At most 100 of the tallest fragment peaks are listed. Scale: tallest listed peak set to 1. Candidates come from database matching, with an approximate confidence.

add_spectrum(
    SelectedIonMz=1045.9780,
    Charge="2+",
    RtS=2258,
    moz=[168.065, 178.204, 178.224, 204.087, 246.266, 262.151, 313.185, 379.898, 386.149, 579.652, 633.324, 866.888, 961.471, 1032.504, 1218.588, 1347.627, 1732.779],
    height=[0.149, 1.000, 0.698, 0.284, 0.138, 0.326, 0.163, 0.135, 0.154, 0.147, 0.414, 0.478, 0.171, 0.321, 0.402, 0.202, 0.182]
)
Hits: {"VTGTPC(+57.02)QEWAAQEPHSHR": "very likely"}
Formula: C88H131N29O29S
Mass error: +1.3 ppm
Intensity explained: 43%
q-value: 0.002
Source protein: Plasminogen (PLG, P12545)
Protein's organism: Macaca mulatta
Termini: one end was not made by the enzyme
Stretches of unproven order: V1-T4, P5-Q7, A11-E13, P14-R18
Ions assigned: {"y5": 633.324, "y8": 961.471, "y9": 1032.504, "y10": 1218.588, "y11": 1347.627, "y14": 1732.779, "y14++": 866.888, "PC(+57.02)Q internal": 386.149}

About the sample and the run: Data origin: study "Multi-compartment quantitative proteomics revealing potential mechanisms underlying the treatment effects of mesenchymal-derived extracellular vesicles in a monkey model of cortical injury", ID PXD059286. Sampled organism(s): Macaca mulatta. Conditions of this sample: material: depleted plasma; health: cortical injury of primary motor cortex; time: 14 days after injury (before second infusion). Protein digestion was performed with trypsin. Instrument and fragmentation method: Orbitrap Fusion Lumos, HCD.